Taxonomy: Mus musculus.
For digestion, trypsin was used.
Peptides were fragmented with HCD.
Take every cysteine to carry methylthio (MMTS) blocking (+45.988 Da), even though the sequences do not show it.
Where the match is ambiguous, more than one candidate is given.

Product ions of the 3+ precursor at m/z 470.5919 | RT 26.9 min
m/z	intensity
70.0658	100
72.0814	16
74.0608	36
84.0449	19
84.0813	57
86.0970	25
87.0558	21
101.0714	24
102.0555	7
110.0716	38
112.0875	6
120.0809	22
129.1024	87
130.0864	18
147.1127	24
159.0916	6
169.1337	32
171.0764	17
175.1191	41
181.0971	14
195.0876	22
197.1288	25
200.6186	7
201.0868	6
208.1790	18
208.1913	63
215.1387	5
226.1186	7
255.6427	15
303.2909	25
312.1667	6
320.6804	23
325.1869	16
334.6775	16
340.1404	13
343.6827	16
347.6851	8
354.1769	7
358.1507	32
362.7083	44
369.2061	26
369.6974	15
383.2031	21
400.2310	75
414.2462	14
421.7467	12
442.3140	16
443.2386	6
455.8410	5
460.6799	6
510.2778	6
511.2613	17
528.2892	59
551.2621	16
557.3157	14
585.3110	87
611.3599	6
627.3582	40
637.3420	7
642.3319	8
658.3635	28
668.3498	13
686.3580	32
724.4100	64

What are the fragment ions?
y1 at 175.1191, y3 at 400.2310, y3++ at 200.6186, y4 at 528.2892, y5 at 627.3582, y6 at 724.4100, y6++ at 362.7083, b4 at 414.2462, b6 at 585.3110, b7 at 686.3580, b7++ at 343.6827, y3-NH3 at 383.2031, y4-H2O at 510.2778, y4-NH3 at 511.2613, b7-H2O at 668.3498, b7-H2O++ at 334.6775, a6 at 557.3157, a7 at 658.3635, internal-PV-CO at 169.1337, internal-PV at 197.1288, internal-QP at 226.1186, internal-PVQ at 325.1869, internal-QPQ at 354.1769, P immonium at 70.0658, V immonium at 72.0814, T immonium at 74.0608, Q-NH3 immonium at 84.0449, N immonium at 87.0558, Q immonium at 101.0714, R-NH3 immonium at 112.0875

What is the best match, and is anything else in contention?
RAVSGNTPVQPQR
Match confidence: 99%

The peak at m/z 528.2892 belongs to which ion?
For m/z 528.2892, the assignment is y4: the last 4 residues (QPQR), charge 1+.

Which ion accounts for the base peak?
Assignment for m/z 70.0658: P immonium, i.e. the immonium ion of proline.

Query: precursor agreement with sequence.
theoretical_mz=470.5918; error=+0.3 ppm.

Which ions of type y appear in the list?
y1, y3, y4, y5 and y6.